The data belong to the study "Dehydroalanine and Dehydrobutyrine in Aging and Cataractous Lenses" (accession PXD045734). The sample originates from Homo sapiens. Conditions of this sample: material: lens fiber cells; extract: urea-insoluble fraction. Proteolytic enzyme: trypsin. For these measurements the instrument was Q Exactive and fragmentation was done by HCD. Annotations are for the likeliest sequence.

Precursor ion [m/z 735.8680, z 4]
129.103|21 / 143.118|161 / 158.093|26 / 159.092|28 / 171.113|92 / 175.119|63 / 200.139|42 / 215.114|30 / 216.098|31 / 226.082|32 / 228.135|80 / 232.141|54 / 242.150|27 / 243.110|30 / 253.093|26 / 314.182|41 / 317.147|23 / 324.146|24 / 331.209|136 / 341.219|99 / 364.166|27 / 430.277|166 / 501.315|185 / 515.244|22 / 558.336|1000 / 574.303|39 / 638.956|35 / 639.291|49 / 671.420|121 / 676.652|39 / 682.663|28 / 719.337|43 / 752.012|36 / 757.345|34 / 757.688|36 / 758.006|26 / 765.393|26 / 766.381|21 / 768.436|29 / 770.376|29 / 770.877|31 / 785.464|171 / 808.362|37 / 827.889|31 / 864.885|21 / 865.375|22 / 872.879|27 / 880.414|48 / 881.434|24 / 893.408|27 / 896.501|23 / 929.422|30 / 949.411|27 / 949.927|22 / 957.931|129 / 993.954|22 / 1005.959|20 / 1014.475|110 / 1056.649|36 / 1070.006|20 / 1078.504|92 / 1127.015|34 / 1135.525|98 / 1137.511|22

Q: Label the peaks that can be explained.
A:
y1 +R: 175.119
y2 +G: 232.141
y3 +V: 331.209
y4 +V: 430.277
y5 +A: 501.315
y6 +G: 558.336
y7 +L: 671.420
y8 +N: 785.464
b2 +GL: 171.113
b5 +ENT: 515.244
b7 +LH: 765.393
b8 +D: 880.414
b13 2+: 770.376
b14 2+ +D: 827.889
b15 2+ +M: 893.408
b16 2+ +E: 957.931
b16 3+: 638.956
b17 2+ +L: 1014.475
b17 3+: 676.652
b18 2+ +Q: 1078.504
b18 3+: 719.337
b19 2+ +N: 1135.525
b19 3+: 757.345
y1-NH3: 158.093
y2-NH3: 215.114
y3-NH3: 314.182
y8-NH3: 768.436
y9-NH3: 896.501
b16-NH3 2+: 949.411
b17-NH3 2+: 1005.959
b19-NH3 2+: 1127.015
a2: 143.118
internal AK: 200.139
internal NT: 216.098
internal NL: 228.135
internal LQ: 242.150
internal QN: 243.110
internal HD: 253.093
internal HW: 324.146
internal LGAV: 341.219
immonium W: 159.092
b16 3+ 13C: 639.291
b13 2+ 13C: 770.877

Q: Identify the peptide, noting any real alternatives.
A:
1. GLENTLHDAKHWHDMELQNLGAVVGR: 99%